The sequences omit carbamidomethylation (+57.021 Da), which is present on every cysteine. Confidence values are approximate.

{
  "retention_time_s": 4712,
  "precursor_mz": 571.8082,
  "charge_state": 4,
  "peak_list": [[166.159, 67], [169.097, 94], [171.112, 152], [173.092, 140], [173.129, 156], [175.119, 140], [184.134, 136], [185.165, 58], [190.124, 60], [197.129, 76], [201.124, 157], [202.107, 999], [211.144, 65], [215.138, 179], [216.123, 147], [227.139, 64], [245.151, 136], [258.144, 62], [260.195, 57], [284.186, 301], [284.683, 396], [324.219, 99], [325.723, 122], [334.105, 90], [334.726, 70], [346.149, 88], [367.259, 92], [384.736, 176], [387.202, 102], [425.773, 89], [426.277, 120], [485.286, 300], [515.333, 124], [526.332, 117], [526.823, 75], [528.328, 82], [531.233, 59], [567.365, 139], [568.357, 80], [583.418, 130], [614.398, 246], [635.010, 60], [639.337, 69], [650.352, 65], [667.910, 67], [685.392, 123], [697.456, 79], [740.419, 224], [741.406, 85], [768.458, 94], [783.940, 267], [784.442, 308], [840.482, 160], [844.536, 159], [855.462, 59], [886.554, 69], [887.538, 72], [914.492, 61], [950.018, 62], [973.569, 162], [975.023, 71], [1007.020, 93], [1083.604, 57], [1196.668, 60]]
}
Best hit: ATVDAM[+15.9949]ISGLLKDVSKYSLEK (confidence 0.90)
Molecular formula: C100H170N24O34S; Calculated mass: 2283.2032 Da; Explained intensity: 16%; Cleavages seen: 7 of 20; From protein: Uncharacterized protein (Esi_0245_0008, D7FT52); Residues: 126-146; Order not fixed by the main ion series: A1-T2, D4-M6, G9-L11, K12-K16, Y17-K21
Matched peaks:
y5	639.34
y10	1196.67
y13++	740.42
y14++	783.94
y15++	840.48
y18++	1007.02
b2	173.09
y2-H2O	258.14
y14++ isotope	784.44

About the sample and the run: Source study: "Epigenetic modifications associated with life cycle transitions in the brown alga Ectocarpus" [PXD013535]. Taxon: Ectocarpus siliculosus. Proteolysis: trypsin. Instrument: Q Exactive HF-X (fragmentation by HCD).